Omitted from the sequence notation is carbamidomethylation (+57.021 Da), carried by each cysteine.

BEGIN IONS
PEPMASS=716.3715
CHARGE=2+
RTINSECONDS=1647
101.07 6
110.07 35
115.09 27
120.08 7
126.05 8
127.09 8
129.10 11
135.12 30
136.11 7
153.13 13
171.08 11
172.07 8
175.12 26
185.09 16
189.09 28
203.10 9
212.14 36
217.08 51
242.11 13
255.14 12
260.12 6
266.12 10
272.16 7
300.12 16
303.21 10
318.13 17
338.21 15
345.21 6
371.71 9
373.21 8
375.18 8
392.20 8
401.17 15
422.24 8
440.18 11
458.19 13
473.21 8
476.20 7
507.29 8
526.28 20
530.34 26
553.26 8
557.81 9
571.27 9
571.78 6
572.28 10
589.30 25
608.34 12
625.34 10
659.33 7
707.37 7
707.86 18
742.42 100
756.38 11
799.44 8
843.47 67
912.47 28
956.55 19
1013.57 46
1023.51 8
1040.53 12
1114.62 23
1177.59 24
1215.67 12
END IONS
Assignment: SETTGLTPDQVKR (high)
Modifications: none | Chemical formula: C59H102N18O23 | Precursor error: -5.6 ppm | Matched intensity: 58% | From protein: Sarcoplasmic/endoplasmic reticulum calcium ATPase 1 (Atp2a1, Q8R429) | Organism: Mus musculus | Peptide ends: one end was not made by the enzyme
Peak labels: 175.12 -> y1+, 303.21 -> y2+, 530.34 -> y4+, 742.42 -> y6+, 371.71 -> y6++, 843.47 -> y7+, 422.24 -> y7++, 956.55 -> y8+, 1013.57 -> y9+, 507.29 -> y9++, 1114.62 -> y10+, 557.81 -> y10++, 1215.67 -> y11+, 608.34 -> y11++, 217.08 -> b2+, 318.13 -> b3+, 476.20 -> b5+, 300.12 -> b3-H2O+, 401.17 -> b4-H2O+, 458.19 -> b5-H2O+, 571.27 -> b6-H2O+, 189.09 -> a2+, 707.37 -> p-H2O++, 707.86 -> p-NH3++, 185.09 -> internal TT-H2O, 203.10 -> internal TT, 242.11 -> internal TTG-H2O, 260.12 -> internal TTG, 272.16 -> internal TGL, 373.21 -> internal TTGL, 101.07 -> imm Q

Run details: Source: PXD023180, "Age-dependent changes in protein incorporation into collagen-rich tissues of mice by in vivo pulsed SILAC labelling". Organism: Mus musculus. The sample: treatment: pulsed SILAC heavy lysine diet. Proteolysis: trypsin. Ion dissociation was performed by HCD.